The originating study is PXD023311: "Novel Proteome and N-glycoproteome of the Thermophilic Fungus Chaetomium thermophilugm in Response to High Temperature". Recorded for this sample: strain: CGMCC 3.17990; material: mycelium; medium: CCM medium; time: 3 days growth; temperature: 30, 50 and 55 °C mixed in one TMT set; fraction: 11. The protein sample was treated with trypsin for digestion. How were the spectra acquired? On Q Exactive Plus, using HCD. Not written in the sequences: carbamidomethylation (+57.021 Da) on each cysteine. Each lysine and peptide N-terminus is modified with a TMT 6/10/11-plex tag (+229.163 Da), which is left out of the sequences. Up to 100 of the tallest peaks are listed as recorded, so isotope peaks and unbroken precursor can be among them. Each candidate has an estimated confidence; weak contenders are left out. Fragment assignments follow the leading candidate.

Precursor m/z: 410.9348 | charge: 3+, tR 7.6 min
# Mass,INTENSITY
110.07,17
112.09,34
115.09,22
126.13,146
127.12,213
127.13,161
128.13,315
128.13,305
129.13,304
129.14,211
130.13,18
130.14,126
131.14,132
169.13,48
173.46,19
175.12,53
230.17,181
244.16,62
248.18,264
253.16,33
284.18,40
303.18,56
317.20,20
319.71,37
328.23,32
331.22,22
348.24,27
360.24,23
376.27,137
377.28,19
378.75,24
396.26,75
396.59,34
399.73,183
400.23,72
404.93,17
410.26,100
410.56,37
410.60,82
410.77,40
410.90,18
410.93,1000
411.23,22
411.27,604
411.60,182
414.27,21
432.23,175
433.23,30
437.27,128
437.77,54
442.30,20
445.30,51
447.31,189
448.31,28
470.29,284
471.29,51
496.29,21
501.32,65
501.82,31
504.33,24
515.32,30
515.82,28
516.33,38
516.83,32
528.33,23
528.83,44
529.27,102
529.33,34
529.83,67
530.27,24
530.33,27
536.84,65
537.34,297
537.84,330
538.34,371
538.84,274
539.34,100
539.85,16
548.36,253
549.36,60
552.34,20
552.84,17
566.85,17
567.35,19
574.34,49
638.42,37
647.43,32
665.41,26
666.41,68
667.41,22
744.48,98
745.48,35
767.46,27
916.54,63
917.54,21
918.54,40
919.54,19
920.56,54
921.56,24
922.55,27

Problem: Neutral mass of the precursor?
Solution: The expression (m/z − 1.00728) × 3 evaluates to 1229.783 Da.

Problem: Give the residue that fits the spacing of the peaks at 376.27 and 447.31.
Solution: Peak-to-peak difference 71.04; matches alanine (A), residue mass 71.04.

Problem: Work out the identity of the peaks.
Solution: y1 = 376.27; y2 = 447.31; y3 = 548.36; y4 = 647.43; y5 = 744.48; b1 = 331.22; b2²⁺ = 244.16; b2-NH3 = 470.29; b3-NH3 = 567.35; b3-NH3²⁺ = 284.18; b4-NH3 = 666.41; b5-NH3 = 767.46; prec-H2O³⁺ = 404.93; prec³⁺ = 410.93; imm R-NH3 = 112.09; whole tag = 230.17; reporter ion = 126.13; reporter ion = 127.12; reporter ion = 127.13; reporter ion = 128.13; reporter ion = 128.13; reporter ion = 129.13; reporter ion = 129.14; reporter ion = 130.13; reporter ion = 130.14; reporter ion = 131.14; y1+i = 377.28; prec³⁺+i = 411.27; prec³⁺+2i = 411.60; y2+i = 448.31; b2-NH3+i = 471.29; y3+i = 549.36; b4-NH3+i = 667.41; y5+i = 745.48

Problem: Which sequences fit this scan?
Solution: TRPVTAK (secure)

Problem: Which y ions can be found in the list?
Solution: y1, y2, y3, y4 and y5.

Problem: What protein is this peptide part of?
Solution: PWWP domain-containing protein (CTHT_0009460, G0S0B8, Chaetomium thermophilum), residues 176 to 182.